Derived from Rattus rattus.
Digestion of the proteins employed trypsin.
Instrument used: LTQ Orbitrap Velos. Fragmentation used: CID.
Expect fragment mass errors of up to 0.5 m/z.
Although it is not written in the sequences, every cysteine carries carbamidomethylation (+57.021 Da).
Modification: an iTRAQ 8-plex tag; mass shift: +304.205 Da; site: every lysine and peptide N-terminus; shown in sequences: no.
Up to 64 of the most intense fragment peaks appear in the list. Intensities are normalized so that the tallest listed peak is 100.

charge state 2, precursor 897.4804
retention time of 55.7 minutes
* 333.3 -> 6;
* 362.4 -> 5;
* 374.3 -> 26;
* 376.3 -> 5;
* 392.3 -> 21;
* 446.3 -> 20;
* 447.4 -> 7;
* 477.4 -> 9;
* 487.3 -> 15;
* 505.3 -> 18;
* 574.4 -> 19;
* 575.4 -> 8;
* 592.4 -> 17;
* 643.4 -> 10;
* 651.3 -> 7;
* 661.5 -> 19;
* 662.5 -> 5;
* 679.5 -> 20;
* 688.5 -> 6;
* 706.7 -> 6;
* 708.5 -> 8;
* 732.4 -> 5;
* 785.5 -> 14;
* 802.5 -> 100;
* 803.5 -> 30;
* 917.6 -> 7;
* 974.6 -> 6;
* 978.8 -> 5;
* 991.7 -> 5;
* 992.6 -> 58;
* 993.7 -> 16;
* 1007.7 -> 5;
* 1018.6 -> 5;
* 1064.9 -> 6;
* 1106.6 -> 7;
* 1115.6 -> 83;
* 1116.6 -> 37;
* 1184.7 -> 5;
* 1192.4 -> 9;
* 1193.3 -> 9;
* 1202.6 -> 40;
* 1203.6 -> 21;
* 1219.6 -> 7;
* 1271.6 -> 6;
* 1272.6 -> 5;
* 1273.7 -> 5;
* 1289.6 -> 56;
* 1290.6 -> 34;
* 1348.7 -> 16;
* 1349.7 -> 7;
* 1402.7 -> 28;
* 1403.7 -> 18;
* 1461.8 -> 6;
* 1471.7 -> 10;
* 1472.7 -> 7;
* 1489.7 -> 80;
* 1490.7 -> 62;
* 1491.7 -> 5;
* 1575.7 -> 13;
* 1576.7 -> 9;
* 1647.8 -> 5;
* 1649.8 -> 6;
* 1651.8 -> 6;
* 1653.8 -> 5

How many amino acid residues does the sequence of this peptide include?
14 residues in total.

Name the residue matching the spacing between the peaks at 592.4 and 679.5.
The two peaks differ by 87.1; this matches serine (S), residue mass 87.0.

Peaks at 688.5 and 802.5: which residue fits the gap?
Spacing 114.0 -> asparagine (N), residue mass 114.0.

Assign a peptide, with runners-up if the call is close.
SLSSPTDNLELSAR [0.99]

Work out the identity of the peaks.
802.5 y7; 1115.6 y10; 992.6 b7; 1289.6 y12; 1202.6 y11; 1116.6 y10 isotope; 1290.6 y12 isotope; 803.5 y7 isotope; 1402.7 y13; 1203.6 y11 isotope; 392.3 b1; 446.3 y4; 679.5 b4; 661.5 b4-H2O; 574.4 b3-H2O; 1403.7 y13 isotope; 505.3 b2; 592.4 b3; 1348.7 b10; 993.7 b7 isotope; 487.3 b2-H2O; 785.5 y7-NH3; 477.4 a2; 1219.6 b9; 651.3 a4; 1349.7 b10 isotope; 917.6 y8; 447.4 y4 isotope; 1106.6 b8; 688.5 y6; 1271.6 y12-H2O; 974.6 b7-H2O; 1461.8 b11; 333.3 y3; 1018.6 y9; 662.5 b4-H2O isotope; 1184.7 y11-H2O

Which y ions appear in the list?
y3, y4, y6, y7, y8, y9, y10, y11, y12 and y13.

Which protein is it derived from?
ARF GTPase-activating protein GIT1 (Git1, Q9Z272, Rattus norvegicus), residues 368 to 381.

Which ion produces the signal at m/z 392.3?
m/z 392.3, ion b1, the first residue (S), charge 1+.

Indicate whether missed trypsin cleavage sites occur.
No missed cleavages.